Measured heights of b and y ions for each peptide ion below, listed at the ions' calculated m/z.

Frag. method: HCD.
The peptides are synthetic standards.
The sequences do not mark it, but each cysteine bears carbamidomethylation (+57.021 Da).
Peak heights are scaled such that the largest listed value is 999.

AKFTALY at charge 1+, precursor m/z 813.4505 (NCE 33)
182.081:70 [y_1]|200.139:749 [b_2]|295.165:380 [y_2]|347.208:579 [b_3]|366.202:40 [y_3]|
448.255:659 [b_4]|519.293:879 [b_5]|632.377:999 [b_6]|742.413:90 [y_6]

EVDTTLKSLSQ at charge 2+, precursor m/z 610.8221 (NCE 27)
147.076:999 [y_1]|229.118:320 [b_2]|234.108:649 [y_2]|344.145:80 [b_3]|347.193:30 [y_3]|
434.225:50 [y_4]|439.253:40 [y_8++]|445.193:60 [b_4]|496.767:30 [y_9++]|537.787:20 [b_10++]|
546.301:20 [y_10++]|562.320:460 [y_5]|659.325:50 [b_6]|675.404:380 [y_6]|776.451:320 [y_7]|
877.499:190 [y_8]|987.536:110 [b_9]|992.526:500 [y_9]|1074.568:120 [b_10]

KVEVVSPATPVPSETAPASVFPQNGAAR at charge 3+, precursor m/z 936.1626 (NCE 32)
175.119:40 [y_1]|246.156:20 [y_2]|357.188:110 [y_7++]|374.215:30 [y_4]|430.722:50 [y_8++]|
456.282:50 [b_4]|488.258:40 [y_5]|504.790:40 [b_10++]|554.324:20 [b_11++]|555.350:120 [b_5]|
602.850:10 [b_12++]|607.817:160 [y_12++]|616.316:30 [y_6]|642.382:150 [b_6]|713.369:669 [y_7]|
761.412:20 [b_15++]|810.472:60 [b_8]|850.424:30 [y_17++]|860.437:500 [y_8]|911.520:220 [b_9]|
959.506:130 [y_9]|1008.572:20 [b_10]|1046.538:200 [y_10]|1047.560:90 [b_21++]|1107.641:509 [b_11]|
1117.575:80 [y_11]|1214.628:999 [y_12]|1285.665:80 [y_13]|1386.712:40 [y_14]|1420.768:20 [b_14]|
1521.816:10 [b_15]|1592.853:80 [b_16]|1699.840:50 [y_17]